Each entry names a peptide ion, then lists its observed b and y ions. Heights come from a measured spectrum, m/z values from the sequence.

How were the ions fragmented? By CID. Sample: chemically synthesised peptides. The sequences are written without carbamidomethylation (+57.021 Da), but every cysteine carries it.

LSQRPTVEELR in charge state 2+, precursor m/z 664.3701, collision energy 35
288.203 779 y2
417.246 200 y3
422.232 30 y7++
485.283 180 b4
500.283 30 y8++
520.772 30 b9++
546.288 70 y4
564.312 30 y9++
577.314 20 b10++
582.336 30 b5
607.828 70 y10++
645.357 60 y5
683.383 10 b6
746.404 30 y6
782.452 80 b7
843.457 639 y7
911.495 260 b8
999.558 20 y8
1040.537 999 b9
1153.621 140 b10

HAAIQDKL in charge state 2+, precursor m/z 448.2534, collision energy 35
132.102 51 y1
197.116 34 b4++
209.103 626 b2
260.197 220 y2
261.145 34 b5++
280.140 152 b3
318.659 34 b6++
375.224 186 y3
382.706 508 b7++
393.224 390 b4
503.282 102 y4
521.283 610 b5
616.366 169 y5
636.310 999 b6
687.404 660 y6
758.441 322 y7
764.405 254 b7

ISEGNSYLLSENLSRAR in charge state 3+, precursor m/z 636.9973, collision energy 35
201.123 20 b2
466.749 20 y8++
523.291 20 y9++
579.833 40 y10++
661.365 50 y11++
704.881 60 y12++
761.902 60 y13++
790.413 340 y14++
854.934 999 y15++
898.450 829 y16++

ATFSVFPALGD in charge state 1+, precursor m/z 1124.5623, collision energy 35
472.240 967 y5
506.261 21 b5
619.309 774 y6
653.329 118 b6
718.377 43 y7
750.382 54 b7
805.409 97 y8
821.419 161 b8
934.503 999 b9
952.477 118 y9
991.525 398 b10
1053.525 21 y10